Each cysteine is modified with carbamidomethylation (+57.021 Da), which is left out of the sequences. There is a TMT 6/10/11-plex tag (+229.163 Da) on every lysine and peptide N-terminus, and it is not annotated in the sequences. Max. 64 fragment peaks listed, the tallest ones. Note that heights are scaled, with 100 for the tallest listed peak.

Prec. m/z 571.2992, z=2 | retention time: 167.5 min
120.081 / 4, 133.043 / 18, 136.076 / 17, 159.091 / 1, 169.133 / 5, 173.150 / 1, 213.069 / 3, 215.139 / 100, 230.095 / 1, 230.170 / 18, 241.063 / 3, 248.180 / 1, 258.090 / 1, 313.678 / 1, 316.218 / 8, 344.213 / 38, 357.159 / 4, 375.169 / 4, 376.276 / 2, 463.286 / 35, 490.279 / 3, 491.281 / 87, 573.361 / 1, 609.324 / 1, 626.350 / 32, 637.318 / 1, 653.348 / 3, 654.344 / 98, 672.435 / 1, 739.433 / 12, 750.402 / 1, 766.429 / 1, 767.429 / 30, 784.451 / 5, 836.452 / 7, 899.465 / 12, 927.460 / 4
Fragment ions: y2 (215.14), y3 (375.17), b1 (344.21), b2 (491.28), b3 (654.34), b4 (767.43), b5 (927.46), y3-H2O (357.16), b3-NH3 (637.32), b4-NH3 (750.40), a1 (316.22), a2 (463.29), a3 (626.35), a4 (739.43), a5 (899.47), int. CP-CO (230.10), int. CP (258.09), immonium F (120.08), immonium C(cam) (133.04), immonium Y (136.08), cleaved tag (230.17)
Proposed peptide: NFYLCPV (confidence 0.98)
Modified residues: only the fixed ones; Elemental formula: C51[13C]4H81N10[15N]O13S; Error: -0.2 ppm; Explained intensity: 93%; Cleavages seen: 5 of 6; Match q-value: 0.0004; Source protein: Double-stranded RNA-specific adenosine deaminase (ADAR, P55265); Protein's organism: Homo sapiens; Neutral mass: 1140.584 Da; Residues whose order the peaks leave open: P6-V7

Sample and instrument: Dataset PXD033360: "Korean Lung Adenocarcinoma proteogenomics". The specimen is from Homo sapiens. The sample: material: lung tissue; clinical group: never-smoker lung adenocarcinoma without EGFR or ALK alteration; extract: tryptic peptides, high-pH reversed-phase fraction, global proteome; fraction: 11. The peptides result from digestion with trypsin. The measurements used Q Exactive as the mass spectrometer and HCD for fragmentation.